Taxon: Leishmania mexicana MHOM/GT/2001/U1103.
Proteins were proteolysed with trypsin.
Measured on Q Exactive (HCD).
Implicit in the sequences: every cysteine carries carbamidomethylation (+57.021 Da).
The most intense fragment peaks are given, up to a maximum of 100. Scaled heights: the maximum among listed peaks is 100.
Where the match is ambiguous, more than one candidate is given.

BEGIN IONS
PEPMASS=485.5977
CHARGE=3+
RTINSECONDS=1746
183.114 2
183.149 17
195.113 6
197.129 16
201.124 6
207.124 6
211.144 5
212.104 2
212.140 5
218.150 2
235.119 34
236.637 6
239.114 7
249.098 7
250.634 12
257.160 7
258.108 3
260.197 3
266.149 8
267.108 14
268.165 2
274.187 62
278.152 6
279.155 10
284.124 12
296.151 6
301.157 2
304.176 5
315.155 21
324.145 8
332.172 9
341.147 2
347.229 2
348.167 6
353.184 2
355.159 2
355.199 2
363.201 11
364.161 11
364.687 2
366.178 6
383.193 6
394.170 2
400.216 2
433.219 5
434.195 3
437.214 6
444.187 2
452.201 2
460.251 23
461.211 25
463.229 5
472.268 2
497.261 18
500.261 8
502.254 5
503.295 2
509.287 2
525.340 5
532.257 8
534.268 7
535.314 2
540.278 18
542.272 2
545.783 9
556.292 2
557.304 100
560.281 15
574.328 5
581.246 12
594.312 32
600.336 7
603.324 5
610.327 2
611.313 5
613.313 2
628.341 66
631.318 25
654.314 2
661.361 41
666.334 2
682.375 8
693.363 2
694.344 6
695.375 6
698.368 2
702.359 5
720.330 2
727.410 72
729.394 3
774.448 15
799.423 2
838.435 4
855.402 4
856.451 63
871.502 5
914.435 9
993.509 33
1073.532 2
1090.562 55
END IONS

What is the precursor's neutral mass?
It comes to 1453.771 Da, via (m/z − 1.00728) × 3.

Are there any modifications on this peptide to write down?
The answer is no.

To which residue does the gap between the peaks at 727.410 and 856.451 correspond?
The spacing of 129.041 matches glutamate (E), whose residue mass is 129.043.

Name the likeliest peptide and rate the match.
1. VPAPPHEVAPGEVR (confidence 0.99)

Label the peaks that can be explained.
- y2, 274.187
- y4, 460.251
- y5, 557.304
- y5^2, 279.155
- y6, 628.341
- y7, 727.410
- y8, 856.451
- y9, 993.509
- y9^2, 497.261
- y10, 1090.562
- y10^2, 545.783
- y11^2, 594.312
- b2, 197.129
- b3, 268.165
- b7^2, 364.687
- y2-NH3, 257.160
- y5-NH3, 540.278
- y6-H2O, 610.327
- y6-NH3, 611.313
- y7-H2O^2, 355.199
- y8-H2O, 838.435
- y10-NH3, 1073.532
- int(PP), 195.113
- int(PH-CO), 207.124
- int(PH), 235.119
- int(HE-CO), 239.114
- int(HE-H2O), 249.098
- int(PAP), 266.149
- int(HE), 267.108
- int(PGE), 284.124
- int(PPH), 332.172
- int(HEV-H2O), 348.167
- int(APGE), 355.159
- int(PAPP), 363.201
- int(PHE), 364.161
- int(HEV), 366.178
- int(PGEV), 383.193
- int(HEVA), 437.214
- int(PPHE), 461.211
- int(PHEV), 463.229
- int(PAPPH), 500.261
- int(PHEVA), 534.268
- int(PPHEV), 560.281
- int(PPHEVA), 631.318

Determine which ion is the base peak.
At m/z 557.304 the ion is y5, which denotes the last 5 residues (PGEVR), charge 1+.

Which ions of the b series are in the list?
b2, b3 and b7.

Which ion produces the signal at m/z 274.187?
m/z 274.187: y2, the last 2 residues (VR), charge 1+.